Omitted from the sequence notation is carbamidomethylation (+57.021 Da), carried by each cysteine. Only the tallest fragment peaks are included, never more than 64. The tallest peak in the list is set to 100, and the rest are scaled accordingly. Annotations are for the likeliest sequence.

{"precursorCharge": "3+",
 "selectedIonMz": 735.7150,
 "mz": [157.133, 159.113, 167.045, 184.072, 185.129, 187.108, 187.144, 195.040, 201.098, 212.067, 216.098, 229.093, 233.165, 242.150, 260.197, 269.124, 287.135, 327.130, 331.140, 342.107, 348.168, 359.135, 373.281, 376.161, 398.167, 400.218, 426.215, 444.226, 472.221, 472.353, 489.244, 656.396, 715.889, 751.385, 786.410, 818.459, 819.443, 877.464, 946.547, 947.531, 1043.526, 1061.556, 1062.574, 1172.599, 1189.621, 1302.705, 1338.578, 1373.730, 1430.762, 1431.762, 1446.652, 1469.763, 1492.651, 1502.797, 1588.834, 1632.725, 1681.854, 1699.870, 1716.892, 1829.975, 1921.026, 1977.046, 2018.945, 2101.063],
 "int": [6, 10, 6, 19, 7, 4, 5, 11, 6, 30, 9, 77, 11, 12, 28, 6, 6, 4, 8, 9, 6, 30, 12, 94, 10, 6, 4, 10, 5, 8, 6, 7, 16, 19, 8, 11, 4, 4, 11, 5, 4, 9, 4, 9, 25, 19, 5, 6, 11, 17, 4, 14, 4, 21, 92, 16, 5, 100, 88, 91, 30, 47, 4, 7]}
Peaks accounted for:
AI-CO internal	157.133
AI internal	185.129
y3++	187.144
a2	201.098
b2-NH3	212.067
QS internal	216.098
b2	229.093
IQ internal	242.150
y2	260.197
QSA-H2O internal	269.124
QSA internal	287.135
a3	348.168
b3-NH3	359.135
y3	373.281
b3	376.161
IQSA internal	400.218
b4-NH3	472.221
y4	472.353
b4	489.244
y13++	715.889
y15-NH3++	786.410
y8	946.547
y9	1061.556
y10-NH3	1172.599
y10	1189.621
y11	1302.705
y12	1373.730
y13	1430.762
y13 13C	1431.762
y15	1588.834
y16-NH3	1699.870
y16	1716.892
y17	1829.975
y18	1977.046
Putative IDs:
1. NNFIQSAGAIQDKGCEVILK (confidence 99%)
Modified residues: only the fixed ones | Mass error: -1.3 ppm | Matched intensity: 77% | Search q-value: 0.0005 | Order taken from the database: S6-A7, K13-E16, L19-K20

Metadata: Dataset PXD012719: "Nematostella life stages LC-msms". Origin (species): Nematostella vectensis. The peptides result from digestion with trypsin. Tandem mass spectra were obtained on Q Exactive. Note that fragments of known charge are reported as if singly charged.